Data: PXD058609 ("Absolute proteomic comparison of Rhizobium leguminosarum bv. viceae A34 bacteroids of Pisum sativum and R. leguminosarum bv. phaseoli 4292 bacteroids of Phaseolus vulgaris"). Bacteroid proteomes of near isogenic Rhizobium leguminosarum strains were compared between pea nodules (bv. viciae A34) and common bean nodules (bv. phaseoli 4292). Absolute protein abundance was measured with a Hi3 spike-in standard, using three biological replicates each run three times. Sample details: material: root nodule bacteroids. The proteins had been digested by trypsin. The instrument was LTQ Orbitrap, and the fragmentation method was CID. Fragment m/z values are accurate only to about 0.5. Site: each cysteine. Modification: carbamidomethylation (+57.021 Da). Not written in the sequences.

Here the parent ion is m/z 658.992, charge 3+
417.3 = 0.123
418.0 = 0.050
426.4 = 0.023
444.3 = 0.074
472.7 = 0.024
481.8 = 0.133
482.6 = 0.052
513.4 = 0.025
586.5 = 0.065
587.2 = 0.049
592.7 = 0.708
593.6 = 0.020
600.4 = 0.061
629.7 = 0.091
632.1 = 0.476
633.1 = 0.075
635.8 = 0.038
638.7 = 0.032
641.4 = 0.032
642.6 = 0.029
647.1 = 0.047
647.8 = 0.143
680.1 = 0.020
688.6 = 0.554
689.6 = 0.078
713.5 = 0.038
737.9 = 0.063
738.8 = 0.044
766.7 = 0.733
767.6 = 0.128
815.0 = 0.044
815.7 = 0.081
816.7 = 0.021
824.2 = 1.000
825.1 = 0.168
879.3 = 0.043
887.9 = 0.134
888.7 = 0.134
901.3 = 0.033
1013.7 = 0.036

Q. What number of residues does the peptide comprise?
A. The peptide has 18 residues.

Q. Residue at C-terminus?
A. Arginine [R].

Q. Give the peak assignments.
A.
- 417.3: y7++
- 481.8: y8++
- 632.1: y11++
- 688.6: y12++
- 737.9: y13++
- 766.7: y14++
- 824.2: y15++
- 887.9: y16++
- 592.7: y16+++
- 444.3: b4
- 600.4: b6
- 713.5: b7
- 1013.7: b10

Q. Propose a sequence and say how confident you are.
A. AEKDGVIGQDESRAQSER
Match confidence: 0.99

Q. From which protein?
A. Ribosome-recycling factor (frr, A0A2L1CY82, Rhizobium leguminosarum), residues 143 to 160.

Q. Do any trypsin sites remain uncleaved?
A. 2 altogether: after K3 and R13.

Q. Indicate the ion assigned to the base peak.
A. The peak at m/z 824.2 is assigned to y15++, which represents the last 15 residues (DGVIGQDESRAQSER), charge 2+.